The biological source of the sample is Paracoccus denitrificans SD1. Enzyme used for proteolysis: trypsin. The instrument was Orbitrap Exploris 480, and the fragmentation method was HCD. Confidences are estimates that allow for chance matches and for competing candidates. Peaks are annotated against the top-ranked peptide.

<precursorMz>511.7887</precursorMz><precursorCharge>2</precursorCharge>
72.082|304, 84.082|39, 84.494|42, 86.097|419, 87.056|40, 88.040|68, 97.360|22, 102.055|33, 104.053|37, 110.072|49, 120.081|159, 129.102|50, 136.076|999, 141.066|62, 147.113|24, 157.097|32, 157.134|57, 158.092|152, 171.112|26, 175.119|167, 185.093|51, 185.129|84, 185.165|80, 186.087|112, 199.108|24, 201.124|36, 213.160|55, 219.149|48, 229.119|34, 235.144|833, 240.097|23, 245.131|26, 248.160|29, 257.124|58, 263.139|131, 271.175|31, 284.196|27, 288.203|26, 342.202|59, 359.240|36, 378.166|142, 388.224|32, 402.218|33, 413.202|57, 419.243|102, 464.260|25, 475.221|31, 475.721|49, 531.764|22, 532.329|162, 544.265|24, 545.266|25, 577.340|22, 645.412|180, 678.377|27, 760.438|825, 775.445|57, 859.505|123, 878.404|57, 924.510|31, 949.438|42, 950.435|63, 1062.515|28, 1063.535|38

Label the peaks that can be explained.
m/z 175.119: y(1)
m/z 288.203: y(2)
m/z 419.243: y(3)
m/z 532.329: y(4)
m/z 645.412: y(5)
m/z 760.438: y(6)
m/z 859.505: y(7)
m/z 263.139: b(2)
m/z 378.166: b(3)
m/z 158.092: y(1)-NH3
m/z 271.175: y(2)-NH3
m/z 402.218: y(3)-NH3
m/z 245.131: b(2)-H2O
m/z 235.144: a(2)
m/z 201.124: internal DL-CO
m/z 229.119: internal DL
m/z 342.202: internal DLI
m/z 72.082: imm. V
m/z 86.097: imm. L/I
m/z 88.040: imm. D
m/z 104.053: imm. M
m/z 136.076: imm. Y

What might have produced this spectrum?
#1 YVDLIMIR - 0.99

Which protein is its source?
Ornithine carbamoyltransferase (argF, A1B3N7), residues 100 to 107.

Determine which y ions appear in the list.
y1, y2, y3, y4, y5, y6 and y7.

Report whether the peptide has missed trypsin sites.
The peptide contains none.

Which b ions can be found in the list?
b2 and b3.